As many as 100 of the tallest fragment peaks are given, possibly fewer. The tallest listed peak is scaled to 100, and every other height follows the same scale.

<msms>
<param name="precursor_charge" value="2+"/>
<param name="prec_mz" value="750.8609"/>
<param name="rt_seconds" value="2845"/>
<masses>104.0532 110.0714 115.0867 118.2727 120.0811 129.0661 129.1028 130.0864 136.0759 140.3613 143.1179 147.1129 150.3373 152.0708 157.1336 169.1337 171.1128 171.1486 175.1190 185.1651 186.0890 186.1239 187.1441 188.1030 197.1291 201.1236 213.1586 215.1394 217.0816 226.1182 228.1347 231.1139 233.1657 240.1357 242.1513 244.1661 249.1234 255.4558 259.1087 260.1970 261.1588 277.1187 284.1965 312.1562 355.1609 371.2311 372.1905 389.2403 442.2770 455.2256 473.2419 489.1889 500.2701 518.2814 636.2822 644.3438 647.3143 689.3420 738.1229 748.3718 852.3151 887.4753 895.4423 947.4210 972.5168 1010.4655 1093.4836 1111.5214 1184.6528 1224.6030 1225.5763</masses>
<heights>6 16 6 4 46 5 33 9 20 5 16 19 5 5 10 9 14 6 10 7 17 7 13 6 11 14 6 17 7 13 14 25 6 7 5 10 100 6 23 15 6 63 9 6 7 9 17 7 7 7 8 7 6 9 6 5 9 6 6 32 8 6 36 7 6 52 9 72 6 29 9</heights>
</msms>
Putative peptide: EFLTDFTEEELK - 0.99
Modifications: none
Elemental formula: C68H101N13O25
Error: +2.7 ppm
Explained intensity: 62%
Backbone bonds with an ion: 9 of 11
Protein: Threonine synthase (thrC, B0MBY8)
Position in protein: 62-73
Protein's organism: Anaerostipes caccae
Stretches of unproven order: E1-F2, T7-E8
Peak labels:
- 249.1234: a2
- 1111.5214: y9
- 277.1187: b2
- 1010.4655: y8
- 120.0811: imm F
- 895.4423: y7
- 129.1028: y1-H2O
- 748.3718: y6
- 1224.6030: y10
- 259.1087: b2-H2O
- 147.1129: y1
- 372.1905: b3-H2O
- 215.1394: internal-LT
- 260.1970: y2
- 187.1441: internal-LT-CO
- 197.1291: internal-LT-H2O
- 130.0864: y1-NH3
- 371.2311: y3-H2O
- 518.2814: y4
- 473.2419: b4-H2O
- 389.2403: y3
- 217.0816: internal-TD
- 261.1588: internal-FL
- 500.2701: y4-H2O
- 233.1657: internal-FL-CO

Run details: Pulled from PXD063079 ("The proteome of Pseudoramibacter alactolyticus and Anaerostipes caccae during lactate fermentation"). Species in the dataset: Anaerostipes caccae and Pseudoramibacter alactolyticus. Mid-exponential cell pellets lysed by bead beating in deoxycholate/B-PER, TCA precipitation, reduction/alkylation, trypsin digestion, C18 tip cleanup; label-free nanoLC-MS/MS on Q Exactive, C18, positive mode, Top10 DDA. Recorded for this sample: material: cells; time: mid-exponential phase. The digestion used trypsin. Spectra from Q Exactive, fragmentation method HCD.